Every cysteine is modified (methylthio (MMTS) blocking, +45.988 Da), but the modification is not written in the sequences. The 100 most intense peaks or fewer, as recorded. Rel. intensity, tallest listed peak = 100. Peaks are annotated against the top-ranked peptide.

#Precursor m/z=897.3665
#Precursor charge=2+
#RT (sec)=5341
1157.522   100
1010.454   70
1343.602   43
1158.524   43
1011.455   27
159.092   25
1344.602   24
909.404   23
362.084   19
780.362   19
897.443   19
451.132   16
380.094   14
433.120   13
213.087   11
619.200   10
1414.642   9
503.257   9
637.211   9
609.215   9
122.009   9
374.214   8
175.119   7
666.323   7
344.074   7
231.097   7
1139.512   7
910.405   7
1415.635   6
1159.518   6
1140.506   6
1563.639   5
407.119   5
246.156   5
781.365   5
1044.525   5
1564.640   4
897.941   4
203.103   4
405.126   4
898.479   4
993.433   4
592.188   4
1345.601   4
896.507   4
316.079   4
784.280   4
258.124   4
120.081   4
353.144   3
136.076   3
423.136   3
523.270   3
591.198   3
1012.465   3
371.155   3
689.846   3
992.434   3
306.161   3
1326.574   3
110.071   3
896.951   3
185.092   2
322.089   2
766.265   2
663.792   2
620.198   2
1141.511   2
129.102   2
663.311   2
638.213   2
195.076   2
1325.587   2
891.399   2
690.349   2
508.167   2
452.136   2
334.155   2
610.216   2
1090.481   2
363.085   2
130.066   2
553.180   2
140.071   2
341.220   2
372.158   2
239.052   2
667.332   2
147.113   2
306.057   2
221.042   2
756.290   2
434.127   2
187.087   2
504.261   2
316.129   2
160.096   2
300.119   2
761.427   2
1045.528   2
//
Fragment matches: 175.119 = y1; 246.156 = y2; 374.214 = y3; 503.257 = y4; 666.323 = y5; 780.362 = y6; 909.404 = y7; 1010.454 = y8; 1157.522 = y9; 1343.602 = y10; 1414.642 = y11; 1563.639 = y12; 231.097 = b2; 380.094 = b3; 451.132 = b4; 637.211 = b5; 784.280 = b6; 891.399 = y7-H2O; 992.434 = y8-H2O; 993.433 = y8-NH3; 1139.512 = y9-H2O; 1325.587 = y10-H2O; 1326.574 = y10-NH3; 663.792 = y10-NH3^2; 213.087 = b2-H2O; 362.084 = b3-H2O; 433.120 = b4-H2O; 619.200 = b5-H2O; 766.265 = b6-H2O; 203.103 = a2; 423.136 = a4; 609.215 = a5; 221.042 = internal CA; 258.124 = internal AW; 306.161 = internal WF-CO; 322.089 = internal TCA; 334.155 = internal WF; 407.119 = internal CAW; 508.167 = internal TCAW; 120.081 = imm(F); 136.076 = imm(Y); 159.092 = imm(W); 160.096 = imm(W) isotope; 363.085 = b3-H2O isotope; 434.127 = b4-H2O isotope; 452.136 = b4 isotope; 504.261 = y4 isotope; 610.216 = a5 isotope; 620.198 = b5-H2O isotope; 638.213 = b5 isotope; 781.365 = y6 isotope; 910.405 = y7 isotope; 1011.455 = y8 isotope; 1012.465 = y8 2nd isotope; 1140.506 = y9-H2O isotope; 1141.511 = y9-H2O 2nd isotope; 1158.524 = y9 isotope; 1159.518 = y9 2nd isotope; 1344.602 = y10 isotope; 1345.601 = y10 2nd isotope; 1415.635 = y11 isotope; 1564.640 = y12 isotope
Proposed peptide: ETCAWFTENYEQAR, 0.99
Mods: only the fixed ones | Chemical formula: C77H108N20O26S2 | Calculated mass: 1792.7185 Da | Matched intensity: 84% | From protein: GDP-L-fucose synthase (Gfus, G3V762) | Protein positions: 337-350 | Species: Rattus norvegicus | Measured neutral mass: 1792.718 Da

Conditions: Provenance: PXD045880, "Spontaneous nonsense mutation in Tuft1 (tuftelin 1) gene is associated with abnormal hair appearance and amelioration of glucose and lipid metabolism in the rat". Species: Rattus norvegicus. Protease: trypsin. Instrument and fragmentation method: Orbitrap Exploris 480, HCD.